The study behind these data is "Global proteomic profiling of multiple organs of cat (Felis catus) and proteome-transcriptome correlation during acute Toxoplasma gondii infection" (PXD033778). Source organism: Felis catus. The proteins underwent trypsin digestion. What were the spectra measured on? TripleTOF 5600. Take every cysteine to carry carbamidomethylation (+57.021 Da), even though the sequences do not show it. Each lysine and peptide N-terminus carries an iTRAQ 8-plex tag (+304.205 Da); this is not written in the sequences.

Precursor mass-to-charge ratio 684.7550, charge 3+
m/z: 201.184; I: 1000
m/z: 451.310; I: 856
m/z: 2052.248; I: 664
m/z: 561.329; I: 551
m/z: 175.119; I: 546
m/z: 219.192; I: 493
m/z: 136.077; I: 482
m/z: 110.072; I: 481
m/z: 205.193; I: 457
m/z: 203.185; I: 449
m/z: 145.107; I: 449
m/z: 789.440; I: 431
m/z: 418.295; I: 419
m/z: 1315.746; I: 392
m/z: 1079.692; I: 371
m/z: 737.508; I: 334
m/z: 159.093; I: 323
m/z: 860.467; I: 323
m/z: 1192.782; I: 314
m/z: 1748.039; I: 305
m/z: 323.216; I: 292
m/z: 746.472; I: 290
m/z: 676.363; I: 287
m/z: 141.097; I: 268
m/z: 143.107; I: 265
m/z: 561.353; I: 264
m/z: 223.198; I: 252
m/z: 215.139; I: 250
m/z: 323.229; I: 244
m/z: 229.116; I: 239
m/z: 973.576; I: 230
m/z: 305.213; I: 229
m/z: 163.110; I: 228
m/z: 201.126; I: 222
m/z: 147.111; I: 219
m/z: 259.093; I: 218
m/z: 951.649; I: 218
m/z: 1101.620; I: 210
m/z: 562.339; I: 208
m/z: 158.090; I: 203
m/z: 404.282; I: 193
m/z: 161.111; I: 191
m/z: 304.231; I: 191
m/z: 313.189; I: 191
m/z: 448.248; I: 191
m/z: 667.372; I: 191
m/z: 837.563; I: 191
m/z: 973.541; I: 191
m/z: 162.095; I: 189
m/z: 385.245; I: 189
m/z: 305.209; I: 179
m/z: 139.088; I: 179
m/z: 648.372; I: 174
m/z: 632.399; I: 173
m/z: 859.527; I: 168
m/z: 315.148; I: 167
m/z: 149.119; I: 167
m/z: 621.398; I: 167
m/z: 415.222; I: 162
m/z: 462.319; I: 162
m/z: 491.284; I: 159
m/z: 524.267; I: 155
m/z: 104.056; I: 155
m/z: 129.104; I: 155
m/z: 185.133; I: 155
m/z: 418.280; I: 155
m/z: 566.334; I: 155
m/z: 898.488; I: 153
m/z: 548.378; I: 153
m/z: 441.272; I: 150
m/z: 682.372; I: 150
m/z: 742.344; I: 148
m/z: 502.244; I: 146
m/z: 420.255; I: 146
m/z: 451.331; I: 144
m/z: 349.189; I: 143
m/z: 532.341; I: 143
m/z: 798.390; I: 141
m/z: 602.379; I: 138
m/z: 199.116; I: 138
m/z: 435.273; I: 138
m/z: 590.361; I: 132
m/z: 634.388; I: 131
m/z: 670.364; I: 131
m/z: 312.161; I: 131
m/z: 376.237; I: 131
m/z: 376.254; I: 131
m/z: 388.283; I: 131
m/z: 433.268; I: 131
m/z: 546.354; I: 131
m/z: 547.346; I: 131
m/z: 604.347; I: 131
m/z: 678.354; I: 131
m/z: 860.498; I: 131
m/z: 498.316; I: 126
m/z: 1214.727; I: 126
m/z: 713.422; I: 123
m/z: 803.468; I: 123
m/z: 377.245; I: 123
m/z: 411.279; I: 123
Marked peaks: y1 at 175.119, y3 at 349.189, y4 at 448.248, y5 at 561.329, y6 at 676.363, y7 at 789.440, y8 at 860.498, y9 at 973.576, y10 at 1101.620, y11 at 1214.727, y12 at 1315.746, b1 at 737.508, b3 at 951.649, b4 at 1079.692, b5 at 1192.782, b8^2 at 746.472, y1-NH3 at 158.090, prec at 2052.248, internal QLA at 313.189, internal LDLV at 441.272, whole tag at 305.213
Possible identities:
* KTLQLALDLVSSR | 99%
Modifications: only the fixed ones
Elemental formula: C77[13C]14H162N24[15N]2O26
Theoretical neutral mass: 2051.2564 Da
Precursor error: -6.4 ppm
Share of listed intensity explained: 26%
Backbone bonds with an ion: 11 of 12
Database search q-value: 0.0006
Organism: Felis catus